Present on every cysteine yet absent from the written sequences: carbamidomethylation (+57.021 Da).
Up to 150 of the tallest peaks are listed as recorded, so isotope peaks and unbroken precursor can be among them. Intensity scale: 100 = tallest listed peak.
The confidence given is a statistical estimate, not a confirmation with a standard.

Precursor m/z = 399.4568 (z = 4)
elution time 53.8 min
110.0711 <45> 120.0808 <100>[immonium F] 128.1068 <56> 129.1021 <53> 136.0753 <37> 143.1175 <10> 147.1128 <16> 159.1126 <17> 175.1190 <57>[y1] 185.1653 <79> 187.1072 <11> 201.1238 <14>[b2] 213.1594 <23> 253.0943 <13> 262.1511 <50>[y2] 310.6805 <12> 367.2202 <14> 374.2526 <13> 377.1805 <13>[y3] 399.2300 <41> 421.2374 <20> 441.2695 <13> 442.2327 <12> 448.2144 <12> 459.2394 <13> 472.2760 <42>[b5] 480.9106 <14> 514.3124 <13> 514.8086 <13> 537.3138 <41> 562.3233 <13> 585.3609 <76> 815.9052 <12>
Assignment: SLTAVFMWPGKDSR 0.90
Molecular formula: C72H111N19O20S | Monoisotopic mass: 1593.7973 Da | Error: +0.5 ppm | Intensity explained: 28% | Bond coverage: 5 of 13 | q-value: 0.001 | Order not shown by the fragments: S1-L2, T3-V5, F6-K11

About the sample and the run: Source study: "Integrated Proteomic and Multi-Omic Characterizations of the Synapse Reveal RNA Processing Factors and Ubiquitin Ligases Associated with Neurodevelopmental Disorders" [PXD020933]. Species in the dataset: Homo sapiens and Mus musculus. Enzymatic digestion was performed using trypsin. Instrument used: Q Exactive. Fragmentation used: HCD.